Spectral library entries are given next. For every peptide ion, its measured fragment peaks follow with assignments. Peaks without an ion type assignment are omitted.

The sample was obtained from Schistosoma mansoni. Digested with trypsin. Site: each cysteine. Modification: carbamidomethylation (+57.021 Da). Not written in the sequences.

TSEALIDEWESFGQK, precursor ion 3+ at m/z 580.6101
120.080 [590] "imm(F)",
129.102 [430] "y1-H2O",
130.086 [140] "y1-NH3",
147.113 [208] "y1",
157.134 [73] "int AL-CO",
159.092 [999] "imm(W)",
161.092 [70] "a2",
171.076 [60] "b2-H2O",
185.129 [61] "int AL",
186.087 [51] "int GQ",
189.087 [164] "b2",
201.087 [66] "int EA",
207.114 [85] "int SF-CO",
217.082 [58] "int SE",
235.108 [53] "int SF",
245.078 [69] "int DE",
258.145 [75] "y2-NH3",
288.119 [157] "int SEA",
300.120 [169] "b3-H2O",
314.171 [66] "int EAL",
332.193 [301] "y3",
371.158 [63] "b4-H2O",
389.167 [207] "b4",
479.262 [238] "y4",
484.242 [136] "b5-H2O",
502.251 [139] "b5",
566.293 [669] "y5",
615.337 [79] "b6",
677.328 [237] "y6-H2O",
695.334 [692] "y6",
881.421 [280] "y7"
Reliability: very strong

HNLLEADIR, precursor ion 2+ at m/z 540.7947
84.045 [133] "imm(E-H2O)",
86.097 [682] "imm(L/I)",
87.056 [37] "imm(N)",
88.040 [28] "imm(D)",
102.055 [70] "imm(E)",
110.071 [999] "imm(H)",
112.087 [31] "imm(R-NH3)",
175.119 [297] "y1",
201.123 [48] "int DI-CO",
215.139 [45] "int LE-CO",
224.114 [36] "a2",
228.134 [37] "int NL",
229.117 [26] "int DI",
235.082 [80] "b2-NH3",
243.133 [36] "int LE",
252.109 [233] "b2",
271.176 [63] "y2-NH3",
288.203 [727] "y2",
347.182 [104] "b3-H2O",
365.192 [65] "b3",
474.265 [32] "y4",
603.313 [39] "y5",
716.392 [75] "y6",
829.478 [112] "y7",
926.487 [31] "y8-NH3",
943.521 [149] "y8"
Reliability: very strong

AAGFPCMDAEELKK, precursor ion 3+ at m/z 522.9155
115.087 [799] "a2",
120.081 [999] "imm(F)",
129.102 [463] "y1-H2O",
130.086 [95] "y1-NH3",
133.043 [52] "imm(C(cam))",
143.082 [363] "b2",
147.113 [155] "y1",
177.102 [352] "int GF-CO",
200.103 [213] "b3",
205.097 [17] "int GF",
217.134 [35] "int FP-CO",
230.096 [209] "int PC-CO",
242.187 [56] "int LK",
245.129 [46] "int FP",
257.198 [38] "y2-H2O",
258.091 [377] "int PC",
275.207 [117] "y2",
292.079 [17] "int CM",
319.176 [142] "a4",
330.129 [53] "int AEE",
347.172 [33] "b4",
388.292 [96] "y3",
389.131 [63] "int PCM",
407.106 [68] "int CMD",
445.157 [50] "int DAEE",
478.144 [21] "int CMDA",
504.159 [195] "int PCMD",
517.334 [92] "y4",
575.195 [64] "int PCMDA",
604.255 [20] "b6",
646.378 [64] "y5",
704.240 [58] "int PCMDAE",
717.412 [196] "y6",
832.442 [326] "y7",
963.483 [549] "y8",
1105.504 [26] "y9-H2O",
1106.495 [29] "y9-NH3",
1123.514 [522] "y9",
1220.570 [337] "y10"
Reliability: very strong

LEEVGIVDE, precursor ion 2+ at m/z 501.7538
72.082 [596] "imm(V)",
84.045 [185] "imm(E-H2O)",
86.097 [999] "imm(L/I)",
88.040 [148] "imm(D)",
102.055 [203] "imm(E)",
130.050 [132] "y1-H2O",
143.118 [71] "int GI-CO",
148.060 [482] "y1",
171.113 [57] "int GI",
187.108 [88] "int VD-CO",
201.124 [39] "int EV-CO",
215.103 [154] "int VD",
215.139 [131] "a2",
229.119 [33] "int EV",
243.134 [222] "b2",
245.077 [147] "y2-H2O",
259.093 [64] "int EE",
263.088 [489] "y2",
270.180 [125] "int VGI",
358.161 [43] "int EEV",
372.177 [176] "b3",
528.267 [119] "b5"
Reliability: very strong

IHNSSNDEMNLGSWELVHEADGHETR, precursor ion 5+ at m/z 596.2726
217.081 [59] "int DE-CO",
228.135 [132] "int NL",
237.135 [59] "int VH",
239.115 [40] "int HE-CO",
245.077 [110] "int DE",
246.091 [161] "int MN",
246.124 [40] "int SW-CO",
251.150 [385] "b2",
267.109 [81] "int HE",
274.119 [86] "int SW",
276.167 [426] "y2",
285.156 [41] "int NLG",
316.130 [168] "int WE",
365.194 [59] "b3",
403.163 [116] "int SWE",
405.209 [162] "y3",
521.245 [69] "b5-H2O",
539.257 [43] "b5",
542.269 [66] "y4",
599.289 [783] "y5",
714.311 [65] "y6",
751.303 [67] "b7-NH3",
768.327 [559] "b7",
785.356 [540] "y7",
869.377 [66] "a8",
880.344 [87] "b8-NH3",
897.370 [843] "b8",
914.396 [900] "y8",
1051.455 [999] "y9",
1142.443 [127] "b10",
1150.522 [415] "y10",
1263.602 [74] "y11",
2613.133 [68] "y23"
Reliability: strong